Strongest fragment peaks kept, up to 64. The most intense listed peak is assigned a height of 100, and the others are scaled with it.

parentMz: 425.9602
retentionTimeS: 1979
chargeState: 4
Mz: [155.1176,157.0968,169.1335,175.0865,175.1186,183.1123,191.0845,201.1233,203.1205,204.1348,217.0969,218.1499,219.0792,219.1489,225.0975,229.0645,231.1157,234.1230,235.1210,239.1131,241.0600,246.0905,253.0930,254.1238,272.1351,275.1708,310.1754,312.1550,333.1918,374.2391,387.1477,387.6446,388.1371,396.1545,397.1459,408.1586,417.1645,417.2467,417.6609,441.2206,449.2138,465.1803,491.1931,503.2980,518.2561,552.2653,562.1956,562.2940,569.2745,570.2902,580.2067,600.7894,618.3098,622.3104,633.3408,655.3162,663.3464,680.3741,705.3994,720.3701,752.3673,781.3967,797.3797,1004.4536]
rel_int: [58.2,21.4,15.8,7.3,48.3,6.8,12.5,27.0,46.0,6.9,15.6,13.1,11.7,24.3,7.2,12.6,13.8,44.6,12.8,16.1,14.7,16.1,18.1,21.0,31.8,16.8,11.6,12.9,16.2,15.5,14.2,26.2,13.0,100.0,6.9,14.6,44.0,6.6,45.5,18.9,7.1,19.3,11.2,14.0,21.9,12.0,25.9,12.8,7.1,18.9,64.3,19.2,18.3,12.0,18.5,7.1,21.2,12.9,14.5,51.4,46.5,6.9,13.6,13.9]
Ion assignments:
204.1348,y_2
518.2561,y_6
655.3162,y_7
752.3673,y_8
1004.4536,y_10
552.2653,y_11++
600.7894,y_12++
157.0968,b_2
Ranked matches: {"GVVMNPVDHPHGGGE(+14.02)GK": "unlikely, 30%", "GVVMNPVDHPHGGGEGK(+14.02)": "unlikely, 5%", "something else": "likely, 65%"}
Neutral mass: 1699.812 Da

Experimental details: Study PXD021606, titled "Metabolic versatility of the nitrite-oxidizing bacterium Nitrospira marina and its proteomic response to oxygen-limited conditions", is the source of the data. The analysed material came from Nitrospira marina Nb-295. Cleaved with trypsin. Tandem mass spectra were obtained on Q Exactive.